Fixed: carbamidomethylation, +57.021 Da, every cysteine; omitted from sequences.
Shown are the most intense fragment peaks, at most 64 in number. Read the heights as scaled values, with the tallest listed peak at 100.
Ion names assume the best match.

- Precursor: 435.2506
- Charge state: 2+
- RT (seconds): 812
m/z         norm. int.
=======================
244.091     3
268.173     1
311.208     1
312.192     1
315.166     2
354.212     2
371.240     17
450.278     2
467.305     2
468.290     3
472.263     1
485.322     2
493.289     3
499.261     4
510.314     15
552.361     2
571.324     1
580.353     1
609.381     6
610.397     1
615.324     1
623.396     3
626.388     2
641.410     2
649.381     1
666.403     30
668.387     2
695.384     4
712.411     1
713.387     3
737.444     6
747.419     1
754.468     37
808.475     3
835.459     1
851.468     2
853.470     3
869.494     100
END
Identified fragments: y3 +PVR 371.24, y7 754.47, b3 +DAG 244.09, b5 +VR 499.26, b7 +PV 695.38, y3-17 354.21, y4-17 510.31, y5-17 609.38, y6-17 666.40, y7-17 737.44, precursor 869.49
Call: DAGVRPVR - 98%
Calculated monoisotopic mass: 868.4879 Da | Share of listed intensity explained: 82% | Neutral mass: 868.487 Da

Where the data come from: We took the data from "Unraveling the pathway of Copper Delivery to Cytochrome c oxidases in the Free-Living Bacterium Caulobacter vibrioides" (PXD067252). Sample organism: Caulobacter vibrioides NA1000. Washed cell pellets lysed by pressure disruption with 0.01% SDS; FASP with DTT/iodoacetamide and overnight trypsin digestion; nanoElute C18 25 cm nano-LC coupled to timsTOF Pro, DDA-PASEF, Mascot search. Sample conditions: strain: NA1000; material: whole cells. The peptides come from proteins digested with trypsin. Spectra from timsTOF Pro.